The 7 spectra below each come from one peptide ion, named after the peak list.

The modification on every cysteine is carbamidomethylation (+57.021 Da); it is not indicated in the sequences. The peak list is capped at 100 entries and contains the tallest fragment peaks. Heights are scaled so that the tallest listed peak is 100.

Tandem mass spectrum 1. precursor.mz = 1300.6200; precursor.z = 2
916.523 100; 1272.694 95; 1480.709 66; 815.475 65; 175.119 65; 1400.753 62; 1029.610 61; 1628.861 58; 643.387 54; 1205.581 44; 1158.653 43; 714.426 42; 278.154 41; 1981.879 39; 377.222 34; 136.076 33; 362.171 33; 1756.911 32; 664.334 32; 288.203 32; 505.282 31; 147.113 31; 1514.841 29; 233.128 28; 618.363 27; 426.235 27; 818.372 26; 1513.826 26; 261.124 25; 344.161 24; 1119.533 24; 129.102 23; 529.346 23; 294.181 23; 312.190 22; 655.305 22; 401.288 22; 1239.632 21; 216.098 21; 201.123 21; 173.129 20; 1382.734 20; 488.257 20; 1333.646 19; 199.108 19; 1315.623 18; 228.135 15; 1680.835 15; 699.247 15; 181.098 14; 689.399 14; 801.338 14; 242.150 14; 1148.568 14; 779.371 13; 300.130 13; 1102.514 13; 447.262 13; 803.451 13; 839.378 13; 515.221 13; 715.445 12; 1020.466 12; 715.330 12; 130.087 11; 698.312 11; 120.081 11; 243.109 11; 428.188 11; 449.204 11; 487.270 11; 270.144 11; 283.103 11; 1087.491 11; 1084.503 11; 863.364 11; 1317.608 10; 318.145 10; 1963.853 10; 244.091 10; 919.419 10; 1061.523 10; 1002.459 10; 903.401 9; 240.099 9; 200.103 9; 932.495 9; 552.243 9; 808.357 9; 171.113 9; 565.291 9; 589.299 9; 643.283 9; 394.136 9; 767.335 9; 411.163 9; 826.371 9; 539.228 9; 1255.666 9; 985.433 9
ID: YPTLNNDTTVFQGSEENALQVMK as its M+1 isotope (almost certain)
PTMs: none | Matched intensity: 39% | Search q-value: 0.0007
Explained peaks: 1480.71 = y13, 1205.58 = y11, 278.15 = y2, 1981.88 = b18, 377.22 = y3, 136.08 = immonium Y, 362.17 = b3, 505.28 = y4, 147.11 = y1, 233.13 = a2, 618.36 = y5, 426.24 = PTLN internal, 818.37 = b7, 261.12 = b2, 344.16 = b3-H2O, 1119.53 = b10, 129.10 = y1-H2O, 294.18 = PTL-H2O internal, 312.19 = PTL internal, 655.31 = PTLNND internal, 488.26 = y4-NH3, 1333.65 = y12, 1315.62 = y12-H2O, 1680.84 = y15, 689.40 = y6, 801.34 = b7-NH3, 1148.57 = y10, 1102.51 = b10-NH3, 803.45 = y7, 1020.47 = b9, 130.09 = y1-NH3, 120.08 = immonium F, 487.27 = y4-H2O, 1963.85 = b18-H2O, 919.42 = b8, 1061.52 = y9, 1002.46 = b9-H2O, 932.50 = y8, 589.30 = b5

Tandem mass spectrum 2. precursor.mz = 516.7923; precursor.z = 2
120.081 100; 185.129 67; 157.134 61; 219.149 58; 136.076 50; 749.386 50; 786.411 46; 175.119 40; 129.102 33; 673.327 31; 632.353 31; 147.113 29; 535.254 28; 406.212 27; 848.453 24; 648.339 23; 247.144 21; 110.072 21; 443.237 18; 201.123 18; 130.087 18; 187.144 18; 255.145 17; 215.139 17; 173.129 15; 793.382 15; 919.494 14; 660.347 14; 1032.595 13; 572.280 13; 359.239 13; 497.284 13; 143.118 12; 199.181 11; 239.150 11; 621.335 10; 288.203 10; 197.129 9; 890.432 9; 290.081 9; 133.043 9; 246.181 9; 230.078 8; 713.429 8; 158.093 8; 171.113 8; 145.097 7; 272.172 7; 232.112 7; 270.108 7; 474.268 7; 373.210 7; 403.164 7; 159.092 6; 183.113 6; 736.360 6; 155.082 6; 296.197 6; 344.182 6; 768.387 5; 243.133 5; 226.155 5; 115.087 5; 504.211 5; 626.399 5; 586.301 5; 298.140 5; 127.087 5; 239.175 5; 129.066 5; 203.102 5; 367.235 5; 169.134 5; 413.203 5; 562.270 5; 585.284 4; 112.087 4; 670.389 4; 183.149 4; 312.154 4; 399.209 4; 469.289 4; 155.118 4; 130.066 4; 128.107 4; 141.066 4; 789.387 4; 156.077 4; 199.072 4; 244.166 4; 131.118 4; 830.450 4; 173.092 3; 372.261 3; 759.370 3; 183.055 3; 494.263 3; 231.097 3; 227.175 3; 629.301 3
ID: LAVTIECVK (almost certain)
PTMs: only the fixed ones | Precursor error: +1.5 ppm | Matched intensity: 31% | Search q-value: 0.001 | Cleavage: one end was not made by the enzyme
Explained peaks: 185.13 = b2, 157.13 = a2, 749.39 = y6, 129.10 = y1-H2O, 147.11 = y1, 535.25 = y4, 406.21 = y3, 848.45 = y7, 648.34 = y5, 130.09 = y1-NH3, 919.49 = y8, 133.04 = immonium C(cam), 246.18 = y2, 403.16 = IEC internal, 344.18 = TIE internal, 504.21 = TIEC internal, 367.24 = b4-H2O, 830.45 = y7-H2O

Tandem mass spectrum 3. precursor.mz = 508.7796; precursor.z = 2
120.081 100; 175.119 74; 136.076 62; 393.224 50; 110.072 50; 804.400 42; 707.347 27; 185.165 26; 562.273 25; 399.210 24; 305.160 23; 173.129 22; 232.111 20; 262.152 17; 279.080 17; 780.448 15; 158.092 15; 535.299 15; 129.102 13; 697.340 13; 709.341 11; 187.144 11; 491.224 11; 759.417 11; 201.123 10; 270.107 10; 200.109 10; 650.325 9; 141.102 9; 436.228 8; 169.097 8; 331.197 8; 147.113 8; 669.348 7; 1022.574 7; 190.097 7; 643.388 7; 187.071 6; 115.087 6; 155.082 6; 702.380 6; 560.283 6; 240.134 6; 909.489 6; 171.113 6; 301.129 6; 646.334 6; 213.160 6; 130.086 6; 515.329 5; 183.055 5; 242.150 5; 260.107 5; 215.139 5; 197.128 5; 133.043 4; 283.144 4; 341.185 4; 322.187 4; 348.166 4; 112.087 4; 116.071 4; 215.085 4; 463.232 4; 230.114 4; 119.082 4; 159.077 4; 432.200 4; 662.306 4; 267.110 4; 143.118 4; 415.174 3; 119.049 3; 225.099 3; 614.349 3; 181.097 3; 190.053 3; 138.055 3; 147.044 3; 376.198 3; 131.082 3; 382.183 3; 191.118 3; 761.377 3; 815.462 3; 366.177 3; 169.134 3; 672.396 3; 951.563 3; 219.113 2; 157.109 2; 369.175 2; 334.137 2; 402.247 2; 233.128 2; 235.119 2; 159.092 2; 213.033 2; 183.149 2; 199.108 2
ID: VIPGDVAW(+3.99)R (highly likely)
PTMs: oxidation to kynurenine on W8 | Precursor error: -0.4 ppm | Matched intensity: 24% | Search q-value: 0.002
Explained peaks: 175.12 = y1, 804.40 = y7, 707.35 = y6, 185.17 = a2, 158.09 = y1-NH3, 535.30 = y4, 270.11 = PGD internal, 650.33 = y5, 436.23 = y3, 213.16 = b2, 348.17 = y2-NH3, 112.09 = immonium R-NH3, 157.11 = y1-H2O, 369.18 = PGDV internal, 159.09 = immonium W

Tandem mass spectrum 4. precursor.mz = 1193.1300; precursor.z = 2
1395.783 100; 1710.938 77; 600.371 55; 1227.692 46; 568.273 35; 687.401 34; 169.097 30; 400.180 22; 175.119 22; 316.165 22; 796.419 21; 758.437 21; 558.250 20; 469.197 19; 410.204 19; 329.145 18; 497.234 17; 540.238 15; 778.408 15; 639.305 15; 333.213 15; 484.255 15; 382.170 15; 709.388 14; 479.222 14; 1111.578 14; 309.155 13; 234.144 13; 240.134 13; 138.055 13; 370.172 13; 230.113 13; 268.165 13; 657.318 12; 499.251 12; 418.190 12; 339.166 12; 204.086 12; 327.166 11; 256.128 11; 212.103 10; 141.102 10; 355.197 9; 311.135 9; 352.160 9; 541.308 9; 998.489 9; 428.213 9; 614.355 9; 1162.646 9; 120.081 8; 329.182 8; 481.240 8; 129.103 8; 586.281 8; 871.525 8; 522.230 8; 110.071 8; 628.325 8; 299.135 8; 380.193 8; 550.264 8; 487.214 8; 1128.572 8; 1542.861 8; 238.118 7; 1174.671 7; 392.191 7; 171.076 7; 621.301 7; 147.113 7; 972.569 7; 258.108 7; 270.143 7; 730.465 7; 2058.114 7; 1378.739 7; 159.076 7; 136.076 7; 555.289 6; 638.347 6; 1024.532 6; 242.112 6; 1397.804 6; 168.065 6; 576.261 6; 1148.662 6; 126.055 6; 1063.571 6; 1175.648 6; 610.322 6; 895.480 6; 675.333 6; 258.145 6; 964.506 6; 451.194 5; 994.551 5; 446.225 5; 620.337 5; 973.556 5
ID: VSTSAASAPAFPAPSATLASPAVVSK (highly likely)
PTMs: none | Precursor error: -5.6 ppm | Matched intensity: 48% | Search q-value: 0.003
Explained peaks: 1395.78 = y15, 1710.94 = y18, 600.37 = y6, 1227.69 = y13, 687.40 = y7, 169.10 = b2-H2O, 316.17 = PAF internal, 758.44 = y8, 333.21 = y3, 484.26 = PAFPA internal, 234.14 = y2, 240.13 = APA internal, 230.11 = SAA internal, 268.17 = PAV internal, 657.32 = b8-H2O, 499.25 = b6-H2O, 327.17 = ASAP internal, 256.13 = SAP internal, 212.10 = SAA-H2O internal, 355.20 = SPAV internal, 428.21 = b5-H2O, 614.36 = y13²⁺, 120.08 = immonium F, 129.10 = y1-H2O, 586.28 = b7-H2O, 871.53 = y9, 1542.86 = y16, 238.12 = SAP-H2O internal, 147.11 = y1, 972.57 = y10, 270.14 = b3-H2O, 675.33 = b8, 446.23 = b5

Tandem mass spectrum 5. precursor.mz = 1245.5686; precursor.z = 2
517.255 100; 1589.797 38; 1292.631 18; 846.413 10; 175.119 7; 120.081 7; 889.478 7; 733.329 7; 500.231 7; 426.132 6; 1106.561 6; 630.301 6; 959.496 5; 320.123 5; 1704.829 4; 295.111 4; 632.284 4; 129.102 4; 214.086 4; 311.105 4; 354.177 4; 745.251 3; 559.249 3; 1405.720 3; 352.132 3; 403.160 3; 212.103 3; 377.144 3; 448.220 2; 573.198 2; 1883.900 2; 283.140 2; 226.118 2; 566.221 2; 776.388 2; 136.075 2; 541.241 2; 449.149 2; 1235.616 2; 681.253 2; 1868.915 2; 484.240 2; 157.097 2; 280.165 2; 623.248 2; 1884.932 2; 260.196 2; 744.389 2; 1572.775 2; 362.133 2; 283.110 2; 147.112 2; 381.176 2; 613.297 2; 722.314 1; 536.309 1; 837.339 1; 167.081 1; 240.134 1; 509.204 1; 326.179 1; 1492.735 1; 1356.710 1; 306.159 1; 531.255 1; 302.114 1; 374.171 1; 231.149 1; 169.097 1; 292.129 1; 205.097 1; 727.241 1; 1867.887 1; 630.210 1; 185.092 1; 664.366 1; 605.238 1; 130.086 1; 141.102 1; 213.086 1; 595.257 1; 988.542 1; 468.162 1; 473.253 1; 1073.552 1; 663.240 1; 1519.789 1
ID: GVN(+0.98)GFM(+15.99)YDPSIGEFILTDPNMR (highly likely)
PTMs: deamidation on N3 and oxidation on M6 | Precursor error: -0.7 ppm | Matched intensity: 75% | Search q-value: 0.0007
Explained peaks: 517.26 = y4, 1589.80 = y14, 1292.63 = y11, 846.41 = y7, 175.12 = y1, 120.08 = immonium F, 733.33 = y6, 500.23 = y4-NH3, 426.13 = M(+15.99)YD internal, 1106.56 = y9, 959.50 = y8, 320.12 = N(+0.98)GF internal, 1704.83 = y15, 295.11 = FM(+15.99) internal, 632.28 = y5, 129.10 = a2, 311.11 = M(+15.99)Y internal, 559.25 = b6-CH4SO, 1405.72 = y12, 352.13 = GFM(+15.99) internal, 212.10 = PN internal, 573.20 = FM(+15.99)YD internal, 136.08 = immonium Y, 1235.62 = y10, 484.24 = PSIGE internal, 157.10 = b2, 623.25 = b6, 1572.78 = y14-NH3, 283.11 = M(+15.99)Y-CO internal, 722.31 = b7-CH4SO, 837.34 = b8-CH4SO, 167.08 = PS-H2O internal, 1492.74 = y13, 306.16 = y2, 205.10 = GF internal, 1867.89 = y16, 185.09 = PS internal, 605.24 = b6-H2O, 213.09 = DP internal, 595.26 = a6

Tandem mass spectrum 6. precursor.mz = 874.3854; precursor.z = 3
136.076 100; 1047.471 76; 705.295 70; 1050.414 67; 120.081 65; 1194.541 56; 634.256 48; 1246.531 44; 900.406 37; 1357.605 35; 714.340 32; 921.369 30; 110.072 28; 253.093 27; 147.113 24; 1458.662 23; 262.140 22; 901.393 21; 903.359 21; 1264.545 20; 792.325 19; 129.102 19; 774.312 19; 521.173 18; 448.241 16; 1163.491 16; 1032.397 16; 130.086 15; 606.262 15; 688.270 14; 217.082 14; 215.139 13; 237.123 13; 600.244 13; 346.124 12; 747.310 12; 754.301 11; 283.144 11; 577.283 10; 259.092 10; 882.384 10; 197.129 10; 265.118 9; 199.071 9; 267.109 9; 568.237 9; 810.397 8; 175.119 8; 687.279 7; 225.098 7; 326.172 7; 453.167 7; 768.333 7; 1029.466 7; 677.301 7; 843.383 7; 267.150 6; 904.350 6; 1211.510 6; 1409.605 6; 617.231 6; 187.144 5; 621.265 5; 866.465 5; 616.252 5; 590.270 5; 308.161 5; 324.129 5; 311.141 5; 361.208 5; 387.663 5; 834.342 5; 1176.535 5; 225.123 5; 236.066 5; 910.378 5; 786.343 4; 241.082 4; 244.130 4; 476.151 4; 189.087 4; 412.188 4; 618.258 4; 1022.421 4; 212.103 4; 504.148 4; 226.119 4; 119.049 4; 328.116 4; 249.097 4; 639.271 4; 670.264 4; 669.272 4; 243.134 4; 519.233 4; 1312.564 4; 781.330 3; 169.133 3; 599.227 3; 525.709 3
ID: DHD(-18.01)GNLASEELTYFFGEHESVDK (highly likely)
PTMs: dehydration on D3 | Precursor error: -0.4 ppm | Matched intensity: 85%
Explained peaks: 136.08 = immonium Y, 1047.47 = y9, 705.30 = b7, 1050.41 = b10, 120.08 = immonium F, 1194.54 = y10, 634.26 = b6, 1246.53 = b12-H2O, 900.41 = y8, 1357.61 = y11, 714.34 = y6, 921.37 = b9, 110.07 = immonium H, 253.09 = b2, 147.11 = y1, 1458.66 = y12, 262.14 = y2, 903.36 = b9-H2O, 1264.55 = b12, 792.33 = b8, 129.10 = y1-H2O, 774.31 = b8-H2O, 521.17 = b5, 448.24 = y4, 1163.49 = b11, 1032.40 = b10-H2O, 130.09 = y1-NH3, 606.26 = a6, 688.27 = b7-NH3, 217.08 = SE internal, 215.14 = LT internal, 237.12 = TY-CO internal, 346.12 = SEE internal, 283.14 = YF-CO internal, 577.28 = y5, 259.09 = EE internal, 197.13 = LT-H2O internal, 265.12 = TY internal, 199.07 = SE-H2O internal, 267.11 = EH internal, 687.28 = b7-H2O, 225.10 = a2, 1029.47 = y9-H2O, 677.30 = a7, 843.38 = y7, 904.35 = b9-NH3, 1409.61 = b13-H2O, 617.23 = b6-NH3, 187.14 = LT-CO internal, 616.25 = b6-H2O, 324.13 = GEH internal, 311.14 = YF internal, 361.21 = y3, 387.66 = b8-H2O²⁺, 1176.54 = y10-H2O, 225.12 = EL-H2O internal, 241.08 = EE-H2O internal, 244.13 = y2-H2O, 189.09 = SE-CO internal, 412.19 = TYF internal, 1022.42 = a10, 504.15 = b5-NH3, 328.12 = SEE-H2O internal, 249.10 = EH-H2O internal, 243.13 = EL internal, 525.71 = b10²⁺

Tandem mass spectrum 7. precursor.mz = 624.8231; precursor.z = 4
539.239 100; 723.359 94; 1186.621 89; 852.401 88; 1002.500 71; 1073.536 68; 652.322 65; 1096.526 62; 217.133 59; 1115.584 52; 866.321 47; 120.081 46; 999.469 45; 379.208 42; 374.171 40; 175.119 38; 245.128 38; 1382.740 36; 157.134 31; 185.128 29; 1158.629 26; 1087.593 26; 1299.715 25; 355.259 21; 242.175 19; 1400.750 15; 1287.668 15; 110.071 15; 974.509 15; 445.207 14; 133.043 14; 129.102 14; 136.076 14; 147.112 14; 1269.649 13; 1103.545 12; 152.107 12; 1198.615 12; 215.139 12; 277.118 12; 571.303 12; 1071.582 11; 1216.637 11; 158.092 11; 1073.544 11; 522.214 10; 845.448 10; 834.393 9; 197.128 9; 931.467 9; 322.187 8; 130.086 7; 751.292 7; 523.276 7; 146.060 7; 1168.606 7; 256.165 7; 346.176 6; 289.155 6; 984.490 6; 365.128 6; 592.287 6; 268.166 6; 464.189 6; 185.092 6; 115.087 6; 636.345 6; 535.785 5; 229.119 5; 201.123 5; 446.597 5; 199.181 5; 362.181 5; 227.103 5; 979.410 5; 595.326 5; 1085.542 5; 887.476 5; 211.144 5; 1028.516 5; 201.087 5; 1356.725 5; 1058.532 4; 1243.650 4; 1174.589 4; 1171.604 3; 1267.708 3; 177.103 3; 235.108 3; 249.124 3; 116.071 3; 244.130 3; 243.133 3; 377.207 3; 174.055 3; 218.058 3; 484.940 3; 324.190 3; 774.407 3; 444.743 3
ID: DPNHKPELAIALTPFEALCGFR (almost certain)
PTMs: only the fixed ones | Precursor error: +0.1 ppm | Matched intensity: 74% | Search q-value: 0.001
Explained peaks: 539.24 = y4, 723.36 = y6, 1186.62 = b11, 852.40 = y7, 1002.50 = b9, 652.32 = y5, 1096.53 = y9, 217.13 = PF-CO internal, 1115.58 = b10, 120.08 = immonium F, 999.47 = y8, 379.21 = y3, 374.17 = PFE internal, 175.12 = y1, 245.13 = PF internal, 1382.74 = b13-H2O, 157.13 = LA-CO internal, 185.13 = LA internal, 1158.63 = a11, 1087.59 = a10, 1299.72 = b12, 1400.75 = b13, 110.07 = immonium H, 974.51 = a9, 445.21 = PFEA internal, 133.04 = immonium C(cam), 215.14 = LT internal, 277.12 = FE internal, 158.09 = y1-NH3, 522.21 = y4-NH3, 834.39 = y7-H2O, 197.13 = LT-H2O internal, 931.47 = b8, 322.19 = y2, 1168.61 = b11-H2O, 256.17 = AIA internal, 346.18 = TPF internal, 984.49 = b9-H2O, 365.13 = CGF internal, 592.29 = b5, 464.19 = b4, 185.09 = a2, 362.18 = y6²⁺, 227.10 = PE internal, 201.09 = EA internal, 249.12 = FE-CO internal, 243.13 = EL internal, 218.06 = CG internal, 774.41 = y14-H2O²⁺

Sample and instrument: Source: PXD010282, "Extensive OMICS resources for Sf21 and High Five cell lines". Species in the dataset: Spodoptera frugiperda and Trichoplusia ni. enzyme=trypsin. Charge deconvolution was applied to those fragments whose charge was readable.